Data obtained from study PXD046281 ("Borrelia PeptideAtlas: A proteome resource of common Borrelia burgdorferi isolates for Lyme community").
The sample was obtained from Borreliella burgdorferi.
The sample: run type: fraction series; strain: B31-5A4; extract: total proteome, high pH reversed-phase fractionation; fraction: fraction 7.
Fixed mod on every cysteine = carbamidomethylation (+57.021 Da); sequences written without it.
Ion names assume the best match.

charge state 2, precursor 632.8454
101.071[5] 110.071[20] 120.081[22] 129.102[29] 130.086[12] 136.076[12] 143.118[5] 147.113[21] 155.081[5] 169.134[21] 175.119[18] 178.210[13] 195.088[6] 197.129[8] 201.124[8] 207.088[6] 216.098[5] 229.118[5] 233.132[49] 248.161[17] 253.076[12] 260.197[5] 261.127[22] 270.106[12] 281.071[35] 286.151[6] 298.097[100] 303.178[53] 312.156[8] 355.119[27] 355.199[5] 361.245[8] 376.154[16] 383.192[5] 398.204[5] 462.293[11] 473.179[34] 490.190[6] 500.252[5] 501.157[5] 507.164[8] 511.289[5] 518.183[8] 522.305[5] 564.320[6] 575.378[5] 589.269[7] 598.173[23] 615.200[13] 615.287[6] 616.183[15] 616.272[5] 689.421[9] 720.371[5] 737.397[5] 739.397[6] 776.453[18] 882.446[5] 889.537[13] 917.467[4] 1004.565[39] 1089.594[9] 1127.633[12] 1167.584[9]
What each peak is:
147.113,y1
248.161,y2
361.245,y3
462.293,y4
575.378,y5
689.421,y6
776.453,y7
889.537,y8
1004.565,y9
261.127,b2
376.154,b3
129.102,y1-H2O
130.086,y1-NH3
197.129,b2-CH4SO
312.156,b3-CH4SO
739.397,b7-CH4SO
233.132,a2
Possible peptides:
- M[Oxidation]LDLSNLTLTK - 99%
Elemental formula: C54H97N13O19S
Theoretical neutral mass: 1263.6744 Da
Matched intensity: 32%
Residues the ladder does not order: M1-L2